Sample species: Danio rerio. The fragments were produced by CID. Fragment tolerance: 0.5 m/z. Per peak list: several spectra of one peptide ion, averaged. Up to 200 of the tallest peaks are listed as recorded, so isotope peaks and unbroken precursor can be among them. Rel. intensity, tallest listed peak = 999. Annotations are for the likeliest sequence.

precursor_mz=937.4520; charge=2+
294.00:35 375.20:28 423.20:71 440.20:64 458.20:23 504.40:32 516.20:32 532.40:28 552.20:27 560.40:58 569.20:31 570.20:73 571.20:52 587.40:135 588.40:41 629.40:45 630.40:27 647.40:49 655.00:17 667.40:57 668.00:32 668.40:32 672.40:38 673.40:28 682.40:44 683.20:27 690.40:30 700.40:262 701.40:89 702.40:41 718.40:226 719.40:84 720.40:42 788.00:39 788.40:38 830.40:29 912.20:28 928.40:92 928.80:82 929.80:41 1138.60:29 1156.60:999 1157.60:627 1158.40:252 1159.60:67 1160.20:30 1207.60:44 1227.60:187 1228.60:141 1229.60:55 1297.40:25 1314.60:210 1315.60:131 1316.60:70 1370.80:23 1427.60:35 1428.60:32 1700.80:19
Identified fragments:
ion	m/z
y3+	375.20
y4+	504.40
y5+	667.40
y6+	830.40
y9+	1156.60
y10+	1227.60
y11+	1314.60
y12+	1427.60
y13++	788.00
b5+	560.40
b6+	647.40
b7+	718.40
b11+	1207.60
b12+	1370.80
y9-H2O+	1138.60
b6-H2O+	629.40
b7-H2O+	700.40
a5+	532.40
a7+	690.40
precursor-H2O++	928.40
b7-H2O+ isotope	701.40
b7+ isotope	719.40
y9+ isotope	1157.60
y10+ isotope	1228.60
y11+ isotope	1315.60
y12+ isotope	1428.60
Best candidate: GLEFLSAPDNYYESLR - 0.99
Mods: none
Intensity explained: 69%
Organism: Danio rerio
Order not fixed by the main ion series: G1-E3, P8-N10, S14-R16